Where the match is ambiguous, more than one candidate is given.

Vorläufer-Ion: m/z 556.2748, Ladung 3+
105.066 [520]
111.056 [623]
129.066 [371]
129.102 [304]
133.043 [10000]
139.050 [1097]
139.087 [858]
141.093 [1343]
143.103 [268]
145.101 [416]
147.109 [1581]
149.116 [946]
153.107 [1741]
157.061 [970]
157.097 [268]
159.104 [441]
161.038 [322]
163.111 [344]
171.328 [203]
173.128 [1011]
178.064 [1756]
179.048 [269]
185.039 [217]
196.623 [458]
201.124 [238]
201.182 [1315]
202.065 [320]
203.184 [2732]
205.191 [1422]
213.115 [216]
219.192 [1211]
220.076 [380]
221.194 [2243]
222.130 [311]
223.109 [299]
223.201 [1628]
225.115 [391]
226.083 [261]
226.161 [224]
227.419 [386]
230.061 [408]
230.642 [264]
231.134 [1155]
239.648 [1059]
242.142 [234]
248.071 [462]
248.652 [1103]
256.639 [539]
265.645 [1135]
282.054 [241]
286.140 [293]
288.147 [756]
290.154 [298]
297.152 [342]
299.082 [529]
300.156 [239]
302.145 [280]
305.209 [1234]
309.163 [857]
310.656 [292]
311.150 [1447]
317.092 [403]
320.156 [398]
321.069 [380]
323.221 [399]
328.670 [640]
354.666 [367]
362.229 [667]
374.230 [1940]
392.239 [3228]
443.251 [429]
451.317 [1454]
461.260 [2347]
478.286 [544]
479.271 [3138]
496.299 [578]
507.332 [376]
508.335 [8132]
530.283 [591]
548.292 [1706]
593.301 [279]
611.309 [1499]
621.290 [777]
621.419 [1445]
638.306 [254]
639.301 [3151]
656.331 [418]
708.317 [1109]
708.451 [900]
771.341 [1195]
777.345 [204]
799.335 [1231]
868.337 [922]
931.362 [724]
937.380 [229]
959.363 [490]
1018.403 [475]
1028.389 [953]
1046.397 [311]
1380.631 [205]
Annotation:
  451.317 y1 +K(+304.21)
  226.161 y1²⁺
  508.335 y2 +G
  621.419 y3 +L
  708.451 y4 +S
  392.239 b1 +(+304.21)-S
  479.271 b2 +S
  639.301 b3 +C(+57.02)
  799.335 b4 +C(+57.02)
  959.363 b5 +C(+57.02)
  1046.397 b6 +S
  461.260 b2-H2O
  621.290 b3-H2O
  1028.389 b6-H2O
  611.309 a3
  771.341 a4
  931.362 a5
  1018.403 a6
  133.043 Imm-C(cam)
  305.209 intact tag
Proposed peptide: (+304.21)-SSC(+57.02)C(+57.02)C(+57.02)SLGK(+304.21)
Posterior probability: 99%
Modifications: an iTRAQ 8-plex tag on the N-terminus, carbamidomethylation on C3, carbamidomethylation on C4, carbamidomethylation on C5 and an iTRAQ 8-plex tag on K9 | Precursor mass error: -4.3 ppm | Matched intensity: 44% | Backbone bonds with an ion: 8 of 8 | Precursor neutral mass: 1665.803 Da

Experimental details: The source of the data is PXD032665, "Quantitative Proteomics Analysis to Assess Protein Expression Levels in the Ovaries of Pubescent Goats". Taxon: Capra hircus. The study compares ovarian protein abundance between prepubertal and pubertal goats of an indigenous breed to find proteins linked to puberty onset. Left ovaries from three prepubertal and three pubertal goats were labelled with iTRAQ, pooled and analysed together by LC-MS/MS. Sample details: strain: Anhui white goat; material: ovary; itraq mix: prepubertal and pubertal ovaries. The peptides come from proteins digested with trypsin. The instrument used was Q Exactive HF.